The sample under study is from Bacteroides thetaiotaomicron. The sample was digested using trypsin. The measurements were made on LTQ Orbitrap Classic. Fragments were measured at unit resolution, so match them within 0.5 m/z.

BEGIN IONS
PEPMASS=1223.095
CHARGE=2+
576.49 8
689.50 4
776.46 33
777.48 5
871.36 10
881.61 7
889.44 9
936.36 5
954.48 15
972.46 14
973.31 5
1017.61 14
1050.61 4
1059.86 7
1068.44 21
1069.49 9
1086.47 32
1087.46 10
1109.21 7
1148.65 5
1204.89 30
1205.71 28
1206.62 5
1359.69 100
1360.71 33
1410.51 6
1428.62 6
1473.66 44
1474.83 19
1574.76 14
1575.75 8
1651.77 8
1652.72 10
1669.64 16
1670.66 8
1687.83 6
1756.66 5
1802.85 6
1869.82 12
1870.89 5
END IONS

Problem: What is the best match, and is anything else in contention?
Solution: EVVADEDLTNPNMQISLTEAQK
How sure: high

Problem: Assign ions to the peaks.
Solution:
y6	689.50
y7	776.46
y8	889.44
y9	1017.61
y10	1148.65
y12	1359.69
y13	1473.66
y14	1574.76
y15	1687.83
y16	1802.85
y20++	1109.21
b8	871.36
b9	972.46
b10	1086.47
b13	1428.62
b15	1669.64
b16	1756.66
b17	1869.82
b9-H2O	954.48
b10-H2O	1068.44
b13-H2O	1410.51
b15-H2O	1651.77
b15-NH3	1652.72
y7 M+1	777.48
b9 M+1	973.31
b10 M+1	1087.46
y12 M+1	1360.71
y13 M+1	1474.83
y14 M+1	1575.75
b15 M+1	1670.66
b17 M+1	1870.89

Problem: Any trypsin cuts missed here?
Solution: Missed cleavages: none.

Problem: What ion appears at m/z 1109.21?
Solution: The ion y20++ accounts for m/z 1109.21: the last 20 residues (VADEDLTNPNMQISLTEAQK), charge 2+.

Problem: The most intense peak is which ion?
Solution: m/z 1359.69 is assigned as y12, that is, the last 12 residues (PNMQISLTEAQK), charge 1+.